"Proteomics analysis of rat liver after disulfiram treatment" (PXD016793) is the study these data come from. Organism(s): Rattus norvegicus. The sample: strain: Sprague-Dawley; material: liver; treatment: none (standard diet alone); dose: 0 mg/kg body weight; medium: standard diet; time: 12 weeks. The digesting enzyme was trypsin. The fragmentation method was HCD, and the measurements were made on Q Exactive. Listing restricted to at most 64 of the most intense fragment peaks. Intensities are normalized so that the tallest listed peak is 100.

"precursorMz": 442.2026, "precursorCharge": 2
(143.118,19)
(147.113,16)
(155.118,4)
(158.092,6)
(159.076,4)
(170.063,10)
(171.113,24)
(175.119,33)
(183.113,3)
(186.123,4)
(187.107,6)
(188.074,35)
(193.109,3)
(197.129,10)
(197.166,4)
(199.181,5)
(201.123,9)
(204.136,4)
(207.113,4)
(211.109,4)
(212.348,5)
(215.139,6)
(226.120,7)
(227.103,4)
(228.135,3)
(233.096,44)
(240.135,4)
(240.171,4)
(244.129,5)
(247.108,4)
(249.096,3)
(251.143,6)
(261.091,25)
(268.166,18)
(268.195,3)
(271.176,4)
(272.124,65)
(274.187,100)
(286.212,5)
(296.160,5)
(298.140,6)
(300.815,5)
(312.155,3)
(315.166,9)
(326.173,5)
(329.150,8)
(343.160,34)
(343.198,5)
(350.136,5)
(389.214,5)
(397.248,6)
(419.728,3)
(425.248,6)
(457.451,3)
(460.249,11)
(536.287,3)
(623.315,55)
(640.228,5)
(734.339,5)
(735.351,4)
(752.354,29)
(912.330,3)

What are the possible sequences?
MEYADVR
Match probability: 99%
Lower-ranked matches: none found

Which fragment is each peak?
274.187 (y2) | 623.315 (y5) | 233.096 (a2) | 175.119 (y1) | 752.354 (y6) | 261.091 (b2) | 460.249 (y4) | 158.092 (y1-NH3) | 350.136 (YAD internal) | 734.339 (y6-H2O) | 389.214 (y3) | 312.155 (y5^2)

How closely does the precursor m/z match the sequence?
The error is +0.1 ppm, given a calculated m/z of 442.2026.